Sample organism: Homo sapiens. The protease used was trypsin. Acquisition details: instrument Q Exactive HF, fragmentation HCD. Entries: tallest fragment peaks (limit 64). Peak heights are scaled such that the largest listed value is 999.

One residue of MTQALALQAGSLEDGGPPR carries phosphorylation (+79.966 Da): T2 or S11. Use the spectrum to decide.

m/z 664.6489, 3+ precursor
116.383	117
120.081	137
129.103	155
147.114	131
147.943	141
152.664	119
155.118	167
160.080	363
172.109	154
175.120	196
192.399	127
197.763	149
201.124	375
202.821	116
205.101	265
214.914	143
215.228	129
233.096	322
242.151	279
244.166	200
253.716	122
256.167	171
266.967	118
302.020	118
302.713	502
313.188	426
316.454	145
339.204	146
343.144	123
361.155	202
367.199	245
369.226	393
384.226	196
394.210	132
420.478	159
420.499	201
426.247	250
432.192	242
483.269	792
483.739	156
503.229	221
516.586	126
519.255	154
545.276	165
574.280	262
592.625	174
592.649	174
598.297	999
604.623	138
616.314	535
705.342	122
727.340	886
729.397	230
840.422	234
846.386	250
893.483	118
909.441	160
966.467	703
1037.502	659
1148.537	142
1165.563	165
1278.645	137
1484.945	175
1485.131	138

The answer is S11, corresponding to MTQALALQAGS[Phospho]LEDGGPPR. Placement on S11 fits b2 at 233.096, b4 at 432.192 and b6 at 616.314; placement on T2 does not.

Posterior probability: 0.99
Peaks accounted for: y1 (175.12), y3 (369.23), y4 (426.25), y5 (483.27), y6 (598.30), y7 (727.34), y8 (840.42), b2 (233.10), b3 (361.16), b4 (432.19), b5 (545.28), b6 (616.31), b7 (729.40), y9-H3PO4 (909.44), y10-H3PO4 (966.47), y10-H3PO4²⁺ (483.74), y11-H3PO4 (1037.50), y11-H3PO4²⁺ (519.26), y12-H3PO4 (1165.56), y13-H3PO4 (1278.65), b3-H2O (343.14), a2 (205.10), internal-LQ (242.15), internal-ALA (256.17), internal-QAL (313.19), internal-QALA (384.23)